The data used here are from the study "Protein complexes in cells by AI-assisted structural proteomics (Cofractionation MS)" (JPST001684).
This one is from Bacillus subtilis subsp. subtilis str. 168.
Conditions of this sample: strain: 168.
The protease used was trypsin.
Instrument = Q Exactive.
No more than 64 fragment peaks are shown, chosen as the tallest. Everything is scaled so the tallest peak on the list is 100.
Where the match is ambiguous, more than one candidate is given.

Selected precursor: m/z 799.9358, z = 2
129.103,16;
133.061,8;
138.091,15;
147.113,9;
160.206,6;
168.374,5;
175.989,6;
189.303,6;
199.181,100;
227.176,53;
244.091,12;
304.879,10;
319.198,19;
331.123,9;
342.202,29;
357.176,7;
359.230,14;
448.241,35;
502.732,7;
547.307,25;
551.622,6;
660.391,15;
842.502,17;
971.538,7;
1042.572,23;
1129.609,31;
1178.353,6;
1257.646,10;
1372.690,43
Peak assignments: y1 +K 147.113, y11 1372.690, b2 +LI 227.176, y1-H2O 129.103, a2 199.181
Top candidate: LIMTKEKLNSFM[+15.9949]K, about even / LIM[+15.9949]TKEKLNSFMK, less likely